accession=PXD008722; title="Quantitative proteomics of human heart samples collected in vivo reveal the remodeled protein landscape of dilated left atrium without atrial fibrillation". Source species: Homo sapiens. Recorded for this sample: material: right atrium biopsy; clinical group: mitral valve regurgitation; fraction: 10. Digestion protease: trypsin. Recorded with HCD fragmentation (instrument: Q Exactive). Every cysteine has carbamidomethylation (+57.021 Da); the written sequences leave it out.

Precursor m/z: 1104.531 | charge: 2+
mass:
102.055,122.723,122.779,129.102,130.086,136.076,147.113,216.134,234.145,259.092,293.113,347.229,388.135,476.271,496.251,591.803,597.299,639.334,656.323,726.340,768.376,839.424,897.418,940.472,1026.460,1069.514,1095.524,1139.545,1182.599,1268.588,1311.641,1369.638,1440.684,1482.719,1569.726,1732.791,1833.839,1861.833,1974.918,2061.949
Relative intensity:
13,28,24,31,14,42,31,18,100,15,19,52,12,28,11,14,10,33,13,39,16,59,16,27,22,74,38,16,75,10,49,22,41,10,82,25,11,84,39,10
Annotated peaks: 147.113 = y1, 234.145 = y2, 347.229 = y3, 476.271 = y4, 639.334 = y5, 768.376 = y6, 897.418 = y7, 1026.460 = y8, 1139.545 = y9, 1268.588 = y10, 1369.638 = y11, 1482.719 = y12, 496.251 = b4, 597.299 = b5, 726.340 = b6, 839.424 = b7, 940.472 = b8, 1069.514 = b9, 1182.599 = b10, 591.803 = b10 2+, 1311.641 = b11, 656.323 = b11 2+, 1440.684 = b12, 1569.726 = b13, 1732.791 = b14, 1861.833 = b15, 1974.918 = b16, 2061.949 = b17, 129.102 = y1-H2O, 130.086 = y1-NH3, 216.134 = y2-H2O, 1833.839 = a15, 1095.524 = precursor-H2O 2+, 259.092 = internal EE, 293.113 = internal EY, 388.135 = internal EEE, 102.055 = immonium E, 136.076 = immonium Y
First choice: (pyro)-QREVTEITEIEEEYEISK [high, 99%]
Modified residues: cyclisation to pyroglutamate on the N-terminus
Formula: C95H150N22O38
Explained intensity: 96%
Backbone bonds with an ion: 14 of 17
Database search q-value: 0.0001
Species: Homo sapiens
Order taken from the database: Q1-V4